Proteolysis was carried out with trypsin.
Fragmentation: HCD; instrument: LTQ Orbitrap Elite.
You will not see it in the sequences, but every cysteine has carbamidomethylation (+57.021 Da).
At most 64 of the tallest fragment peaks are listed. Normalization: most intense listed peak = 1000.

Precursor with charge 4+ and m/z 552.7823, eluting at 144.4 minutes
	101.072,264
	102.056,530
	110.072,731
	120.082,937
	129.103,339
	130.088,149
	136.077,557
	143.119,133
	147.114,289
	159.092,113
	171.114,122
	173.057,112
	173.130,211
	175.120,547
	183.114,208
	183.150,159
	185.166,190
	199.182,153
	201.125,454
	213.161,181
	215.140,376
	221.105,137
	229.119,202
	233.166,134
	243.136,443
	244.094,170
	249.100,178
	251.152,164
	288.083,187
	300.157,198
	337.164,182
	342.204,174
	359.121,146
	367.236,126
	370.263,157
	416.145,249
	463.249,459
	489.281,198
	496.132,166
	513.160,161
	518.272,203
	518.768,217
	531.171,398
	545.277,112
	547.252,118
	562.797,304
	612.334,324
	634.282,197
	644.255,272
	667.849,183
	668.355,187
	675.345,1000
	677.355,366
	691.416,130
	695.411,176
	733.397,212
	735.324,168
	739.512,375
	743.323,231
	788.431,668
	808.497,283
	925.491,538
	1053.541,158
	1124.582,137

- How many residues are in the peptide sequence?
  Number of residues: 20.

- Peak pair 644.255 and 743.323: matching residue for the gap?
  With a residue mass of 99.068, valine (V) matches the gap of 99.068.

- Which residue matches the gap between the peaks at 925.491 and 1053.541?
  A residue mass of 128.059, that of glutamine (Q), matches the observed gap of 128.050.

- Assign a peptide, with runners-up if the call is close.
  N[+0.9840]GDQDLVLEVAQHLGENTVR
Confidence in the match: 98%

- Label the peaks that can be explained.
  Q immonium (101.072) | E immonium (102.056) | H immonium (110.072) | internal VA-CO (143.119) | internal VA (171.114) | b2+ (173.057) | internal TV-CO (173.130) | y1+ (175.120) | internal TV-H2O (183.114) | internal LV-CO (185.166) | internal TV (201.125) | internal LV (213.161) | internal LE-CO (215.140) | internal DL (229.119) | internal LE (243.136) | internal DQ (244.094) | internal HL (251.152) | b3+ (288.083) | internal EVA (300.157) | internal AQH (337.164) | internal VLE (342.204) | internal DQD (359.121) | b4+ (416.145) | y8++ (463.249) | y4+ (489.281) | b5-H2O+ (513.160) | y9-H2O++ (518.272) | y9-NH3++ (518.768) | b5+ (531.171) | y10++ (562.797) | y11++ (612.334) | b6+ (644.255) | y12-H2O++ (667.849) | y12-H2O++ isotope (668.355) | y6+ (675.345) | y13++ (733.397) | b7+ (743.323) | y7+ (788.431) | y8+ (925.491) | y9+ (1053.541) | y10+ (1124.582)

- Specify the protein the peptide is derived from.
  ATP synthase subunit beta (ATP2, A0A1D8PKZ9), residues 67 to 86.

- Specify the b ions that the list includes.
  b2, b3, b4, b5, b6 and b7.